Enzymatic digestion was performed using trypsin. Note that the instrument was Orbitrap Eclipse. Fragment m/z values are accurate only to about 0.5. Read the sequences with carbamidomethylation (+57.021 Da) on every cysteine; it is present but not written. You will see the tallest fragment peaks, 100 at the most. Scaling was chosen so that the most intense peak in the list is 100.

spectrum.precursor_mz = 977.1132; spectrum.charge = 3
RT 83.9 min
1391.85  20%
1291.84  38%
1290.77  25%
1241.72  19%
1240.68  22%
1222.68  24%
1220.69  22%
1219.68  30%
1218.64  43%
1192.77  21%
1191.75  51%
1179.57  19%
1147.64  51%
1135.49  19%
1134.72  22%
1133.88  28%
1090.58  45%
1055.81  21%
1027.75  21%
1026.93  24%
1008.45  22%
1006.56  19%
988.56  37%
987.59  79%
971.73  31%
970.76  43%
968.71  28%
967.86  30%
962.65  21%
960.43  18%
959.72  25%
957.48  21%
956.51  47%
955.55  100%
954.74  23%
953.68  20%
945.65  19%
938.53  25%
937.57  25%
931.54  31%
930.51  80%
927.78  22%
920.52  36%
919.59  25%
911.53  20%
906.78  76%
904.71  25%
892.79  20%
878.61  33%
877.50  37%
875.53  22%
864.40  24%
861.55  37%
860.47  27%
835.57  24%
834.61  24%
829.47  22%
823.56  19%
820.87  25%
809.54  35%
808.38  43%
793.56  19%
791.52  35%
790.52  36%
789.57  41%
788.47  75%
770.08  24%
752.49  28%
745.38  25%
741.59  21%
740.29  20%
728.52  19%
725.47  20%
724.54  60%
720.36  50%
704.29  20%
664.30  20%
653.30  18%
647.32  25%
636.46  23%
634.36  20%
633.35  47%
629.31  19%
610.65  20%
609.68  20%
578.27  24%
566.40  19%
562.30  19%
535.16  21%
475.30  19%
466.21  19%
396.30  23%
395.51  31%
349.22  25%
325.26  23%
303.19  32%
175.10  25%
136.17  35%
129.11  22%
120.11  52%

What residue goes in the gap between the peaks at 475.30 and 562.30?
The spacing comes out at 87.00. That corresponds to serine (S), residue mass 87.03.

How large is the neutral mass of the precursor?
Taking the proton mass 1.00728 off the m/z and then multiplying by 3 gives 2928.318 Da.

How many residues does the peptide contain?
27 residues.

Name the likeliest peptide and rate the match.
SNM[Oxidation]WENVLKPGEYFACGPLSASGDGAR [secure, 99%]

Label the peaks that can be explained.
175.10	y1
303.19	y3
475.30	y5
562.30	y6
633.35	y7
720.36	y8
930.51	y10
987.59	y11
1147.64	y12
1218.64	y13
829.47	y16 2+
906.78	y18 2+
970.76	y19 2+
1026.93	y20 2+
1133.88	y22 2+
349.22	b3
664.30	b5
877.50	b7
647.32	b5-NH3
120.11	imm(F)
136.17	imm(Y)
634.36	y7 iso1
931.54	y10 iso1
988.56	y11 iso1
1219.68	y13 iso1

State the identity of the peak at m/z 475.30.
The signal at m/z 475.30 is annotated y5: the last 5 residues (GDGAR), charge 1+.

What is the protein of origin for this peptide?
TDC1, putative (TGME49_244370, A0A125YIE1), residues 300 to 326.

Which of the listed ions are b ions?
b3, b5 and b7.

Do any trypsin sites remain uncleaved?
None present.